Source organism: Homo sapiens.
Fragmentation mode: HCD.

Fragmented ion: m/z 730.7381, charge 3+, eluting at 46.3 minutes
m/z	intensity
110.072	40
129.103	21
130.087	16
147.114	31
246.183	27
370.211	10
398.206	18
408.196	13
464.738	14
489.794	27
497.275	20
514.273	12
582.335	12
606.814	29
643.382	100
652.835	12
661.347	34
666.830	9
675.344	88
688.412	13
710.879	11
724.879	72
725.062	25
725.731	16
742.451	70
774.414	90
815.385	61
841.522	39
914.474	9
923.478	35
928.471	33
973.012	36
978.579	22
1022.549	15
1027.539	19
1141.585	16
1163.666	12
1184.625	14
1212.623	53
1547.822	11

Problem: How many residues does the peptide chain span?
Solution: Number of residues: 21.

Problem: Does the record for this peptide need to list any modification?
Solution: Yes. On the peptide: carbamylation on the N-terminus.

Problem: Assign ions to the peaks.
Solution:
  643.382 y7
  774.414 b14^2
  675.344 b12^2
  724.879 b13^2
  742.451 y8
  815.385 b7
  1212.623 b11
  110.072 H immonium
  841.522 y9
  973.012 b19^2
  923.478 b18^2
  928.471 b8
  147.114 y1
  606.814 b11^2
  246.183 y2
  489.794 y10^2
  725.062 parent-NH3^3
  978.579 y10
  1027.539 b9
  1141.585 b10
  130.087 y1-NH3
  1022.549 b20^2
  464.738 b8^2
  408.196 b7^2
  688.412 y14^2
  1163.666 y12
  582.335 y12^2
  514.273 b9^2
  1547.822 b14
  666.830 b12-NH3^2
  914.474 b18-H2O^2

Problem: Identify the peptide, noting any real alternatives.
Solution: [Carbamyl]-KIASWADLVNAHVVPGSGVVK
Posterior probability: 0.90